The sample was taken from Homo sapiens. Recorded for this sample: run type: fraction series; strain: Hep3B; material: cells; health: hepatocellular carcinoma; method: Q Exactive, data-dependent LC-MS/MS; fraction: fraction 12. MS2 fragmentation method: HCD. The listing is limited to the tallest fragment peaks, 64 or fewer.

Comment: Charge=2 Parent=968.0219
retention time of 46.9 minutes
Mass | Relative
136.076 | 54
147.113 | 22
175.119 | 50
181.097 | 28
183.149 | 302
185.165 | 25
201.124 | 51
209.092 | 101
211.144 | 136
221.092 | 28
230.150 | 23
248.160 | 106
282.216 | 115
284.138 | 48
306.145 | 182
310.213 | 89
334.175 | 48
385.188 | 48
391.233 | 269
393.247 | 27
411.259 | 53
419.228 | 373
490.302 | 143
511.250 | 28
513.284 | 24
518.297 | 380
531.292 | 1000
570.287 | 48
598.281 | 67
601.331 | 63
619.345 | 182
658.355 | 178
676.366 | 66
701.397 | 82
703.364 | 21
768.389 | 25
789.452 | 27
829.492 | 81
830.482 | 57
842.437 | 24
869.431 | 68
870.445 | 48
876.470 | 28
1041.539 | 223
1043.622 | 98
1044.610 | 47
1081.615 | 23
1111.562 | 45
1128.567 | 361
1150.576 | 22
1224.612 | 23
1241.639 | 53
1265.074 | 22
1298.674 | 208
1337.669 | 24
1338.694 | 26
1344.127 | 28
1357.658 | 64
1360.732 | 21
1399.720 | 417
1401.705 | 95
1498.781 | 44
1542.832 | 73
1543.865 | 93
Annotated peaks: 147.113 -> y1 +K; 248.160 -> y2 +T; 531.292 -> y4 +PW; 701.397 -> y6 +GI; 1041.539 -> y9 +PNE; 1128.567 -> y10 +S; 1298.674 -> y12 +GI; 1399.720 -> y13 +T; 1498.781 -> y14 +V; 230.150 -> y2-H2O; 513.284 -> y4-H2O; 209.092 -> b2-NH3; 306.145 -> b3-NH3; 419.228 -> b4-NH3; 518.297 -> b5-NH3; 619.345 -> b6-NH3; 676.366 -> b7-NH3; 789.452 -> b8-NH3; 183.149 -> PL-CO internal; 201.124 -> VT internal; 211.144 -> PL internal; 284.138 -> PW internal; 310.213 -> PLV internal; 385.188 -> PWT internal; 411.259 -> PLVT internal; 511.250 -> PNEGI internal
Rank 1: QPPLVTGISPNEGIPWTK via the M+1 peak
Conf.: 45%
Alternative assignments: Q[+0.9840]PPLVTGISPNEGIPWTK (confidence 45%)
Protein match: Exocyst complex component 2 (EXOC2, Q96KP1) | Location: 6-23 | Observed mass: 1934.029 Da (M+1 peak)